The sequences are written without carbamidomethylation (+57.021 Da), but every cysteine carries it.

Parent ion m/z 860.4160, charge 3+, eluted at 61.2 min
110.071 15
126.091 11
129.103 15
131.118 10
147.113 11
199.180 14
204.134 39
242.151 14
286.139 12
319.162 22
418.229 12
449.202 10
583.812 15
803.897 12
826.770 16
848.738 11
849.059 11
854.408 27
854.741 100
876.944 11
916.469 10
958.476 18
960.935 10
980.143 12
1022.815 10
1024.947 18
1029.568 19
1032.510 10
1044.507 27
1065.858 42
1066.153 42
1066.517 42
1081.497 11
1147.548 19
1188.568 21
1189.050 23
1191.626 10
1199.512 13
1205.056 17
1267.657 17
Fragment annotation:
  854.741 prec-NH3+++
  204.134 y2+
  854.408 prec-H2O+++
  319.162 y3+
  1188.568 b19++
  1147.548 y19++
  1029.568 y9+
  1024.947 b16++
  958.476 y16++
  1267.657 y11+
  1205.056 y20++
  129.103 y1-H2O+
  583.812 y10++
  110.071 imm. H
  242.151 LQ internal
  803.897 y14-NH3++
  418.229 y4+
  286.139 b2+
  876.944 y15++
  147.113 y1+
  1081.497 b17++
  960.935 b15++
  449.202 b3+
  916.469 y8+
Sequence: [Acetyl]-KDYSQYEENITHLQEQIVDGK
Confidence: 0.99
Modified residues: acetylation on the N-terminus
Molecular formula: C112H171N29O41
Precursor mass error: +2.9 ppm
Matched intensity: 61%
Bond coverage: 15 of 20
Source protein: Keratin, type I cytoskeletal 23 (KRT23, Q9C075)
Neutral mass: 2578.226 Da
Residues whose order the peaks leave open: S4-Q5, E7-I10, Q14-E15

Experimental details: Material from Homo sapiens was analysed. Enzymatic digestion was performed using trypsin. These are HCD spectra.